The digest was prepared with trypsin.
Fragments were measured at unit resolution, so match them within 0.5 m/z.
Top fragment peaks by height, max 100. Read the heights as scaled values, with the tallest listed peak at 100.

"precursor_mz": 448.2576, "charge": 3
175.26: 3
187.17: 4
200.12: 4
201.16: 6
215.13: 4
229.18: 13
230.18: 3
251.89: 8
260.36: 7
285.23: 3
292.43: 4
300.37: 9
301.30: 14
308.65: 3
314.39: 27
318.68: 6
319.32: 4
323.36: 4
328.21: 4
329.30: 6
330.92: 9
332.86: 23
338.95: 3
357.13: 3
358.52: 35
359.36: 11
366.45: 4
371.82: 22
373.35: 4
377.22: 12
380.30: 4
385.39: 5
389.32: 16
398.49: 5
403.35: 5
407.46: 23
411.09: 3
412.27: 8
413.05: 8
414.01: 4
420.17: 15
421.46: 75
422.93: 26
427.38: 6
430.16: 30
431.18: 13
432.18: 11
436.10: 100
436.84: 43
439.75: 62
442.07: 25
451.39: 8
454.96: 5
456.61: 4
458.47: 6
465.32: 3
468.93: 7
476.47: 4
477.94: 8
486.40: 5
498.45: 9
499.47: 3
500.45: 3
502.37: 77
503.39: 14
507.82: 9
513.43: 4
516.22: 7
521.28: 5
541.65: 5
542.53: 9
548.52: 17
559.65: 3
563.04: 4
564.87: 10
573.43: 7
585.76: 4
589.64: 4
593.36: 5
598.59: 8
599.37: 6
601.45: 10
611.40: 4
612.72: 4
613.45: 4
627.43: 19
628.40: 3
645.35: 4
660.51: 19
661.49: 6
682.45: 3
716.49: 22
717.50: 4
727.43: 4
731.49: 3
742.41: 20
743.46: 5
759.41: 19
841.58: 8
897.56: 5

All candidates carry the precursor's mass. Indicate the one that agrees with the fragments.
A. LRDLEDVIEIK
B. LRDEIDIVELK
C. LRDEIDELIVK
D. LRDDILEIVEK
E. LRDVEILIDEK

The answer is A, LRDLEDVIEIK. Compare the matched b and y ions: 20 for A, 14 for B, 12 for C, 4 for D and 6 for E.

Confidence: 99%
Peak labels: y5++ at 301.30; b5++ at 314.39; y6++ at 358.52; b6++ at 371.82; y3 at 389.32; b7-H2O++ at 412.27; b7++ at 421.46; b8++ at 477.94; b4 at 498.45; b4 iso1 at 499.47; y4 at 502.37; y4 iso1 at 503.39; b9++ at 542.53; y5 at 601.45; b5 at 627.43; b5 iso1 at 628.40; y6 at 716.49; y6 iso1 at 717.50; b6 at 742.41; b6 iso1 at 743.46; b7 at 841.58